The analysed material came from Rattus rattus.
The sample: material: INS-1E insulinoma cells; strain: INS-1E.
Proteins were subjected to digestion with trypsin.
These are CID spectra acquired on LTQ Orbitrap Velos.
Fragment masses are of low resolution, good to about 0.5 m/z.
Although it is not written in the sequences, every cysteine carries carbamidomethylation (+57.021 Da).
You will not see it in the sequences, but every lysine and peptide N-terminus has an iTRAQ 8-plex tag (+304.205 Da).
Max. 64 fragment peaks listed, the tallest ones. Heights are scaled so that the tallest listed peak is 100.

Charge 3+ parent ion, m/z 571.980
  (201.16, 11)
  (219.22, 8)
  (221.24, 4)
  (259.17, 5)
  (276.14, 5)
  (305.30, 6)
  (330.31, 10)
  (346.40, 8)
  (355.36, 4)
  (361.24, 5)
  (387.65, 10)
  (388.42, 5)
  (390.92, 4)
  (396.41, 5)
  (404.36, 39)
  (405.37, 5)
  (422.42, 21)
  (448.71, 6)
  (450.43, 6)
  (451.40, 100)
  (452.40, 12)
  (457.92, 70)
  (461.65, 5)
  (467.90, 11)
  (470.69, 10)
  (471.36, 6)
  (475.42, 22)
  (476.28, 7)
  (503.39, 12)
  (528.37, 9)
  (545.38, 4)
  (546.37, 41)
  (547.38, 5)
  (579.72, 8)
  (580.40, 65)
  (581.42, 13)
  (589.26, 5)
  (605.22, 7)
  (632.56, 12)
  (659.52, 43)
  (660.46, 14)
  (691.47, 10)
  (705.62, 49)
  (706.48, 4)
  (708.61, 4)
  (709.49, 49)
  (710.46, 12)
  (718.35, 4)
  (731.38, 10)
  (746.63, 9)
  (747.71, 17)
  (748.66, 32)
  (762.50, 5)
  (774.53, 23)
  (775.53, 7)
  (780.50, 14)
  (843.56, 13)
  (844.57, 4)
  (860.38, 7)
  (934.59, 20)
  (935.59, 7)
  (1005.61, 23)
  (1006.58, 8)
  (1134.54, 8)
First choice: VAALDCAEEK, probability 0.99
Formula: C59[13C]14H124N18[15N]2O24S
Theoretical neutral mass: 1712.9228 Da
Protein: Sulfhydryl oxidase (Qsox2, D3ZP13)
Location: 161-170
Precursor neutral mass: 1712.918 Da
Matched peaks:
451.40  y1
580.40  y2
709.49  y3
355.36  y3++
780.50  y4
390.92  y4++
470.69  y5++
404.36  b1
475.42  b2
546.37  b3
659.52  b4
330.31  b4++
774.53  b5
387.65  b5++
934.59  b6
467.90  b6++
1005.61  b7
503.39  b7++
1134.54  b8
632.56  b9++
691.47  y3-H2O
762.50  y4-H2O
528.37  y6++ or b3-H2O
405.37  b1 isotope
452.40  y1 isotope
476.28  b2 isotope
547.38  b3 isotope
581.42  y2 isotope
660.46  b4 isotope
710.46  y3 isotope
775.53  b5 isotope
935.59  b6 isotope
1006.58  b7 isotope